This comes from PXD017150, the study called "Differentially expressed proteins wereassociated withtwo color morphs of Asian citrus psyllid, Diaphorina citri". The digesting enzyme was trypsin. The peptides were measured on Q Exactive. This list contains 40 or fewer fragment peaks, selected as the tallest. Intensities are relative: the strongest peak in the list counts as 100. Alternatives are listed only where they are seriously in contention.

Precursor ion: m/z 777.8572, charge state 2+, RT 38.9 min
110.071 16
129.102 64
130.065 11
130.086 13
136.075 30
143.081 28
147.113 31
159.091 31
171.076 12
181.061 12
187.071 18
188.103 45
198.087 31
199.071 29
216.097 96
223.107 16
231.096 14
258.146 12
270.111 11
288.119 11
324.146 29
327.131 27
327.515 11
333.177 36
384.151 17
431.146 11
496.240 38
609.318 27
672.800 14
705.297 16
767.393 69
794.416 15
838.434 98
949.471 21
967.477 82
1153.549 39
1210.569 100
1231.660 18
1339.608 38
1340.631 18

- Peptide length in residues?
  14 amino acid residues.

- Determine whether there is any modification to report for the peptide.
  No, none to report.

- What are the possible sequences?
  NTEGWEAGTLYGEK
Estimated probability: 0.99
Also possible: none

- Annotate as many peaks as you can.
  147.11: y1, 333.18: y3, 496.24: y4, 609.32: y5, 767.39: y7, 838.43: y8, 967.48: y9, 1153.55: y10, 1210.57: y11, 1339.61: y12, 216.10: b2, 129.10: y1-H2O, 130.09: y1-NH3, 258.15: y2-H2O, 949.47: y9-H2O, 198.09: b2-H2O, 199.07: b2-NH3, 327.13: b3-H2O, 384.15: b4-H2O, 188.10: a2, 187.07: int. EG, 231.10: int. TE, 288.12: int. TEG, 136.08: imm. Y, 159.09: imm. W

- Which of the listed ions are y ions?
  y1, y3, y4, y5, y7, y8, y9, y10, y11 and y12.

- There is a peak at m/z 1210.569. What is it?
  That peak, m/z 1210.569, is y11: the last 11 residues (GWEAGTLYGEK), charge 1+.

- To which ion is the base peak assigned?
  m/z 1210.569 is identified as y11, representing the last 11 residues (GWEAGTLYGEK), charge 1+.

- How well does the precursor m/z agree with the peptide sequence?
  The mass error is 0.0 ppm, as the calculated m/z is 777.8572.